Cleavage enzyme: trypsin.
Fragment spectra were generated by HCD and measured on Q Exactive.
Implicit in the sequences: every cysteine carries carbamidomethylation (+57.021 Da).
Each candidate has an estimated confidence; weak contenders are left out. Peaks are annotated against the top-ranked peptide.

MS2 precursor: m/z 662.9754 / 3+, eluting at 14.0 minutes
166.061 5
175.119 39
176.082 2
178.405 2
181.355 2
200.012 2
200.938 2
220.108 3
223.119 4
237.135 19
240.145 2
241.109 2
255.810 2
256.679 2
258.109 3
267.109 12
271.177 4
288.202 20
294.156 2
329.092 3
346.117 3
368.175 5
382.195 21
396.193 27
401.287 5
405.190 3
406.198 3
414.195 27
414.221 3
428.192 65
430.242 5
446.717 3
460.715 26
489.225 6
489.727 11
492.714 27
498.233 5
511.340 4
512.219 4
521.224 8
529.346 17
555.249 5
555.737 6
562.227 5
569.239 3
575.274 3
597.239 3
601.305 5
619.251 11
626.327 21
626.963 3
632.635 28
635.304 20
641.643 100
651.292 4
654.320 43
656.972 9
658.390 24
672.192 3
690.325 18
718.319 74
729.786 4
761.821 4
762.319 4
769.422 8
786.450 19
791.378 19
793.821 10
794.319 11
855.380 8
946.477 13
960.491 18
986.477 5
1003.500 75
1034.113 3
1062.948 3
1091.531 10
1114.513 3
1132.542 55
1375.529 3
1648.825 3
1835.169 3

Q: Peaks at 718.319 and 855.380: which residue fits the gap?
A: That is a gap of 137.061, so it matches histidine (H) (residue mass 137.059).

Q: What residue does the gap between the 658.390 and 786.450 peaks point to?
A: The spacing of 128.060 matches glutamine (Q), whose residue mass is 128.059.

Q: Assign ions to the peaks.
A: 175.119 = y1 +R, 288.202 = y2 +L, 401.287 = y3 +I, 529.346 = y4 +Q, 658.390 = y5 +E, 786.450 = y6 +Q, 946.477 = y7 +C, 1003.500 = y8 +G, 1132.542 = y9 +E, 635.304 = y10++ +H, 562.227 = b4, 619.251 = b5 +G, 718.319 = b6 +V, 855.380 = b7 +H, 428.192 = b7++, 492.714 = b8++ +E, 521.224 = b9++ +G, 729.786 = b12++ +CQE, 793.821 = b13++ +Q, 271.177 = y2-NH3, 769.422 = y6-NH3, 986.477 = y8-NH3, 240.145 = b2-CH4SO, 498.233 = b4-CH4SO, 555.249 = b5-CH4SO, 654.320 = b6-CH4SO, 791.378 = b7-CH4SO, 512.219 = b9-H2O++, 405.190 = a3, 690.325 = a6, 641.643 = precursor-CH4SO+++, 656.972 = precursor-H2O+++, 237.135 = VH internal, 258.109 = QE internal, 267.109 = HE internal, 294.156 = GVH internal, 346.117 = GCQ internal, 794.319 = b13++ isotope

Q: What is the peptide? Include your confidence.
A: M(ox)REEGVHEGCQEQILR - 99%

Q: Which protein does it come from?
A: Enoyl-[acyl-carrier-protein] reductase [NADH] (fabV, B6EHQ2), residues 295 to 310.

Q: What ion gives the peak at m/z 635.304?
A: m/z: 635.304 | Ion: y10++ | Description: the last 10 residues (HEGCQEQILR), charge 2+

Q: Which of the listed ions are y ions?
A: y1, y2, y3, y4, y5, y6, y7, y8, y9 and y10.